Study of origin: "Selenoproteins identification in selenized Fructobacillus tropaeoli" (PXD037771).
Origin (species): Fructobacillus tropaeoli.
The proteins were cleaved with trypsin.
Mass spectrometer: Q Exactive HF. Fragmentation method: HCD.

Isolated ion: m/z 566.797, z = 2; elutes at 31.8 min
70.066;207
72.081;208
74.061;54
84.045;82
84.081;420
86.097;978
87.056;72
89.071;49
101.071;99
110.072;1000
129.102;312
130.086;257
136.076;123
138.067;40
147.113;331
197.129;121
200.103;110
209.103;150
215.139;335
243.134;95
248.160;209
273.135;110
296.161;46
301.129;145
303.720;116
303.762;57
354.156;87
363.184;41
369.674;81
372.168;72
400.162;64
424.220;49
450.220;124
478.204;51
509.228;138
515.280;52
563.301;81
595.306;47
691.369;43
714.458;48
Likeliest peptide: ELAQQLSDTK
Confidence in the match: confident
Not ruled out: none in contention
PTMs: none
Formula: C47H81N13O19
Backbone bonds with an ion: 7 of 9
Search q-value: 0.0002
Stretches of unproven order: E1-L2, A3-Q4
Annotated peaks:
y1	147.113
y2	248.160
y3	363.184
y4	450.220
y5	563.301
y6	691.369
b2	243.134
y1-H2O	129.102
y1-NH3	130.086
b3-H2O	296.161
b4-H2O	424.220
a2	215.139
imm(T)	74.061
imm(E-H2O)	84.045
imm(K-NH3)	84.081
imm(L/I)	86.097
imm(Q)	101.071